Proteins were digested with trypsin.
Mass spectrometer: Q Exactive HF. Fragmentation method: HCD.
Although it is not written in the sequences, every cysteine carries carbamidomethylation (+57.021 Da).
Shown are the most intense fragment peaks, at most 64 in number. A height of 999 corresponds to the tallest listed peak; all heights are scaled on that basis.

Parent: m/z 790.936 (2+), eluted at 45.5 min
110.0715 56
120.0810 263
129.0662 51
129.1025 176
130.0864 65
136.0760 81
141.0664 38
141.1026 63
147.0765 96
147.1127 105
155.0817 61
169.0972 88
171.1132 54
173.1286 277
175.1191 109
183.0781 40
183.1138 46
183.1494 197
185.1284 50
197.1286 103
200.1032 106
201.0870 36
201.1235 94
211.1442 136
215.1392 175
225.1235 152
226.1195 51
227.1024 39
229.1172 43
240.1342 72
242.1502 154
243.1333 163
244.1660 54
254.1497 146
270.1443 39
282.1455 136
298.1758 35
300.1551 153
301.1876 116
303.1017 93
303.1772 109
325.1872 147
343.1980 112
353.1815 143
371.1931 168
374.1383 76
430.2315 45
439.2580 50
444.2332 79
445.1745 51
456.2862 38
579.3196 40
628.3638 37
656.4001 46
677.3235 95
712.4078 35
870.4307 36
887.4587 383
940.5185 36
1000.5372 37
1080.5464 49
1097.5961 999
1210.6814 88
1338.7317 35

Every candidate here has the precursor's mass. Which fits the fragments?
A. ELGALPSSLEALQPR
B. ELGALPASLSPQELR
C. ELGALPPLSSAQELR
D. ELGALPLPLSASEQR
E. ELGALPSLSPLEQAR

D, ELGALPLPLSASEQR. The b and y ions that match come to 8 for A, 8 for B, 8 for C, 12 for D and 8 for E.

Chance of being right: 0.99
Annotation: 129.0662 is int GA, 171.1132 is int LG, 173.1286 is int LS-CO, 175.1191 is y1, 183.1138 is int LS-H2O, 183.1494 is int LP-CO, 185.1284 is int AL, 201.1235 is int LS, 211.1442 is int LP, 215.1392 is a2, 225.1235 is b2-H2O, 242.1502 is int LGA, 243.1333 is b2, 282.1455 is b3-H2O, 298.1758 is int PLS, 300.1551 is b3, 303.1772 is y2, 343.1980 is a4, 353.1815 is b4-H2O, 371.1931 is b4, 444.2332 is y8(2+), 677.3235 is y6, 870.4307 is y8-NH3, 887.4587 is y8, 1000.5372 is y9, 1097.5961 is y10, 1210.6814 is y11, 1338.7317 is y13